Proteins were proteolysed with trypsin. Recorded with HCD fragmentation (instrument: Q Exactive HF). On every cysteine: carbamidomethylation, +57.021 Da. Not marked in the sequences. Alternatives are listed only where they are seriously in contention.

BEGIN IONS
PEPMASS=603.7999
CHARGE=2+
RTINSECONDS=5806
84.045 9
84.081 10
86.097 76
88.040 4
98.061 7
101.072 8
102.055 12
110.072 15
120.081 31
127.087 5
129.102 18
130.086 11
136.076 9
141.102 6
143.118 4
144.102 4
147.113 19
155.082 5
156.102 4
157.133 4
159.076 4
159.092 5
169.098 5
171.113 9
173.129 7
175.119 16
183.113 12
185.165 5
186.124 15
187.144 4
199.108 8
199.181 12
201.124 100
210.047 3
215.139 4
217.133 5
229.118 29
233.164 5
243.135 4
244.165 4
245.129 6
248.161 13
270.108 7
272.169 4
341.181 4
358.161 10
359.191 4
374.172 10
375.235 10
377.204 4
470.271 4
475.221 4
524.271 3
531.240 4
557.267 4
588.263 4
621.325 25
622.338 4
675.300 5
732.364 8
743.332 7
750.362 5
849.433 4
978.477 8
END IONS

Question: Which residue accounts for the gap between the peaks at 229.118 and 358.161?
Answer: For a gap of 129.043, the match is glutamate (E), with residue mass 129.043.

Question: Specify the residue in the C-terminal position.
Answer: Residue: lysine (K).

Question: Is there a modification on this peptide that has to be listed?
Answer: None to report.

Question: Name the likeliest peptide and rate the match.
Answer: DIEVEPFETK (almost certain)

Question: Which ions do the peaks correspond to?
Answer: 84.05 immonium E-H2O, 84.08 immonium K-NH3, 86.10 immonium L/I, 88.04 a1, 102.06 immonium E, 120.08 immonium F, 129.10 y1-H2O, 130.09 y1-NH3, 147.11 y1, 201.12 a2, 215.14 IE-CO internal, 217.13 PF-CO internal, 229.12 b2, 243.14 IE internal, 245.13 PF internal, 248.16 y2, 358.16 b3, 359.19 y3-H2O, 374.17 EPF internal, 377.20 y3, 475.22 PFET internal, 524.27 y4, 621.33 y5, 732.36 y6-H2O, 750.36 y6, 849.43 y7, 978.48 y8

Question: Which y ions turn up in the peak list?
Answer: y1, y2, y3, y4, y5, y6, y7 and y8.